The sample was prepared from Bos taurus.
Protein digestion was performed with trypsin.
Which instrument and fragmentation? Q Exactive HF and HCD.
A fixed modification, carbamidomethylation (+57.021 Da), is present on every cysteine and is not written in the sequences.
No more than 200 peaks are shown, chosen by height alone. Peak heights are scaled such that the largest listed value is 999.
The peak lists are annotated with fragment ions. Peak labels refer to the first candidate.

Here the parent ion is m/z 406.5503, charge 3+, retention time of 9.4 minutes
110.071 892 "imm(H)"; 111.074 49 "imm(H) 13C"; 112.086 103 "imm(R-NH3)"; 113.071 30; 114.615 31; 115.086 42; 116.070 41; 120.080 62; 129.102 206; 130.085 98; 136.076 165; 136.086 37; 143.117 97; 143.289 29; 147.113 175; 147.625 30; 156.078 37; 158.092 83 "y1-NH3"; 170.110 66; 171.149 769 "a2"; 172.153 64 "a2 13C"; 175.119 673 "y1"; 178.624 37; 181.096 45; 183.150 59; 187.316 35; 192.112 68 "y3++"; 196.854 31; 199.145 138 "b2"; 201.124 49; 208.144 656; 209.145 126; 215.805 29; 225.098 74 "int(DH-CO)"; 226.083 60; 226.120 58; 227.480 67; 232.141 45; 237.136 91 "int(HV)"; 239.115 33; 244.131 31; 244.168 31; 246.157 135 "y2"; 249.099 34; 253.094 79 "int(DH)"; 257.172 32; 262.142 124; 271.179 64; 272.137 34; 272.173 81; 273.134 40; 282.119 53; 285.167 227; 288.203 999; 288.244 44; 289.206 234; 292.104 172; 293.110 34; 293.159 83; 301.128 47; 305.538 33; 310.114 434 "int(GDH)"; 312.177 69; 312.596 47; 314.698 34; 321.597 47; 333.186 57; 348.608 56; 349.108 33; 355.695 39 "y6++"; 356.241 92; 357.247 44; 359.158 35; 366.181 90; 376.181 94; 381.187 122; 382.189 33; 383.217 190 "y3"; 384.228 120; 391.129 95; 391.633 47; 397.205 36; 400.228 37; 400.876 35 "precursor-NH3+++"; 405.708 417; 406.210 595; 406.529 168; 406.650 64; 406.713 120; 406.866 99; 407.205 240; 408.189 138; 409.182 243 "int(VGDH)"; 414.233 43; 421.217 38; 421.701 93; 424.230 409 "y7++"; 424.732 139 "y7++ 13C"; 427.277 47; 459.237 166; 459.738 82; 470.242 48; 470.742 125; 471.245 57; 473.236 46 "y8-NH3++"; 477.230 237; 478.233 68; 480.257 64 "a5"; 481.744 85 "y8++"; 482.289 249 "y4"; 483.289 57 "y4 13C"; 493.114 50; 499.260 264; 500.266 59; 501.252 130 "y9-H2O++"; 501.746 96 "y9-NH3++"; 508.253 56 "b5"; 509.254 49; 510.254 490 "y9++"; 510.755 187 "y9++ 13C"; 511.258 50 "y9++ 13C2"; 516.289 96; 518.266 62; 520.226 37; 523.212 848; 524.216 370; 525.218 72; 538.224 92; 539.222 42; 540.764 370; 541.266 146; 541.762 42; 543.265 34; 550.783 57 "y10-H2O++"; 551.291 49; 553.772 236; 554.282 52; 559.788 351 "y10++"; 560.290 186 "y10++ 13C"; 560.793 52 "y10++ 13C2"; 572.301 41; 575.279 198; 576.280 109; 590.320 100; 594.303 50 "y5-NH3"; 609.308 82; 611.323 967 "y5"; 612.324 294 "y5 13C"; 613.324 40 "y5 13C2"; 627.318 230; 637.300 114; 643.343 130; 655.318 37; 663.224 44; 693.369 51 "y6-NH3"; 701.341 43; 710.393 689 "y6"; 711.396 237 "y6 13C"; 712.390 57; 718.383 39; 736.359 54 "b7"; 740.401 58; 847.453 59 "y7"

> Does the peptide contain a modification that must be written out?
Nope.

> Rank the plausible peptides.
VVGDHVEVHAR
Posterior probability: 0.99

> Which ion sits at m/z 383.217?
m/z 383.217 is assigned as y3, that is, the last 3 residues (HAR), charge 1+.

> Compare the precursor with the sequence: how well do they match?
m/z (calc) = 406.5510; error = -1.8 ppm.

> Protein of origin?
Heat shock protein beta-6 (HSPB6, Q148F8), residues 92 to 102.

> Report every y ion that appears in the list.
y1, y2, y3, y4, y5, y6, y7, y8, y9 and y10.